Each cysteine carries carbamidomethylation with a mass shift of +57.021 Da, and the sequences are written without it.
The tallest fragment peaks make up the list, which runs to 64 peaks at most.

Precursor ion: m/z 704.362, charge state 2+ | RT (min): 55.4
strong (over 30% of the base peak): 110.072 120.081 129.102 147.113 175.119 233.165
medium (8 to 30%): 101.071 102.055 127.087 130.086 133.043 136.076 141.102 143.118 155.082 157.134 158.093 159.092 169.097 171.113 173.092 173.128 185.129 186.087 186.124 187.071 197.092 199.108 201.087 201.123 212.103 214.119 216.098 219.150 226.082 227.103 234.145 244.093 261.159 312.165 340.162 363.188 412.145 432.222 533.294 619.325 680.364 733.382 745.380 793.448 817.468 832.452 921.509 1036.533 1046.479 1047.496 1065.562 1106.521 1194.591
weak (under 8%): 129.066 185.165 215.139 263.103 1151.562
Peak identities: 120.08: immonium F | 129.10: y1-18 | 147.11: y1 | 363.19: y3 | 214.12: b2 | 130.09: y1-17 | 680.36: y6 | 1065.56: y11 | 102.06: immonium E | 533.29: y5 | 197.09: b2-17 | 921.51: y9 | 793.45: y7 | 186.12: a2 | 216.10: int(SGA) | 1194.59: y12
Candidate peptides:
1. VNEGSGAIFGISEK: 99%
PTMs: none
Molecular formula: C61H98N16O22
Monoisotopic mass: 1406.7042 Da
Intensity explained: 36%
Bond coverage: 8 of 13
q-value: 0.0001
Source protein: sphingolipid C(9)-methyltransferase (PANT1444_LOCUS6608, A0A7S0HJ48)
Location: 2-15
Species: Phaeocystis antarctica
Measured neutral mass: 1406.709 Da
Order taken from the database: V1-N2, G4-S5, G6-A7, G10-I11, S12-E13

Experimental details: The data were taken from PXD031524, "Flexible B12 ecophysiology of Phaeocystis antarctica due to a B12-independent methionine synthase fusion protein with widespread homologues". In terms of species, the sample is from Phaeocystis antarctica. Proteolysis: trypsin. The peptides were measured on Q Exactive.